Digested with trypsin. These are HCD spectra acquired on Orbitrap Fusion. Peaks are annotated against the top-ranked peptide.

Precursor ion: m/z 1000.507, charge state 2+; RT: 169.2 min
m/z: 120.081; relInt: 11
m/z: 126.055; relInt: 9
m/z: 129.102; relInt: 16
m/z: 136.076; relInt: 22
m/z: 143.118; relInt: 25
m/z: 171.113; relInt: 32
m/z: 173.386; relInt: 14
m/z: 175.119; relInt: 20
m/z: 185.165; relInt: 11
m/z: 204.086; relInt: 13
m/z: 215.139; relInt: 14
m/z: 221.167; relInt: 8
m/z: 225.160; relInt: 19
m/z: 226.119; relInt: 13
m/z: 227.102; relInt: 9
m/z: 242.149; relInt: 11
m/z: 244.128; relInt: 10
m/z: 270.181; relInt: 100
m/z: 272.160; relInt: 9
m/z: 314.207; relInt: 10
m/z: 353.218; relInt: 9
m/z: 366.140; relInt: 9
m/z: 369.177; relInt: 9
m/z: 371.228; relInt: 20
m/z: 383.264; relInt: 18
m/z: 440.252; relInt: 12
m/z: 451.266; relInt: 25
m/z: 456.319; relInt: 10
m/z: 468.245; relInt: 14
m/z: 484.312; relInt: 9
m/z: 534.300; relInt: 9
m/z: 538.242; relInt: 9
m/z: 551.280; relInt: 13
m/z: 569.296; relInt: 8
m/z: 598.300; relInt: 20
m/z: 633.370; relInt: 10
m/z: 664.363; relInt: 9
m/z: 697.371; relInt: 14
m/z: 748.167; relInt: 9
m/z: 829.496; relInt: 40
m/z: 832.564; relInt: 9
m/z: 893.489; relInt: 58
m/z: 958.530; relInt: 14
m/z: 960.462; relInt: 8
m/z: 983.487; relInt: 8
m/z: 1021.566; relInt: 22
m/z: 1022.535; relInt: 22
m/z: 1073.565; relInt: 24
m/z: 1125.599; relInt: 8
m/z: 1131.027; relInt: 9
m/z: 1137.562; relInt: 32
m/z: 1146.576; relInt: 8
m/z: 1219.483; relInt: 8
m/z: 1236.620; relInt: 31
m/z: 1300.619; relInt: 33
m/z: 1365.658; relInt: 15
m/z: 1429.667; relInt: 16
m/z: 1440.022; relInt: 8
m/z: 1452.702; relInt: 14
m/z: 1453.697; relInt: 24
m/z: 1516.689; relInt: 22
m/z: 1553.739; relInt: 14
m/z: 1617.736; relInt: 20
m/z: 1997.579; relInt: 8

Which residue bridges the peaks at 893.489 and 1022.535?
gap=129.046; residue=glutamate (E); residue mass=129.043

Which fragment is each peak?
175.119 is y1 +R, 451.266 is y3 +YL, 598.300 is y4 +M[Oxidation], 697.371 is y5 +V, 893.489 is y7 +PV, 1022.535 is y8 +E, 1137.562 is y9 +D, 1300.619 is y10 +Y, 1429.667 is y11 +E, 1516.689 is y12 +S, 1617.736 is y13 +T, 171.113 is b2 +GI, 270.181 is b3 +V, 383.264 is b4 +L, 484.312 is b5 +T, 534.300 is y4-CH4SO, 633.370 is y5-CH4SO, 829.496 is y7-CH4SO, 958.530 is y8-CH4SO, 1073.565 is y9-CH4SO, 1236.620 is y10-CH4SO, 1365.658 is y11-CH4SO, 1452.702 is y12-CH4SO, 1553.739 is y13-CH4SO, 960.462 is b9-H2O, 143.118 is a2, 456.319 is a5, 215.139 is LT internal, 227.102 is EP internal, 314.207 is VLT internal, 136.076 is imm(Y), 1453.697 is y12-CH4SO isotope

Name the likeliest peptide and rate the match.
* GIVLTSEYDEPVVM[Oxidation]YLR | 99%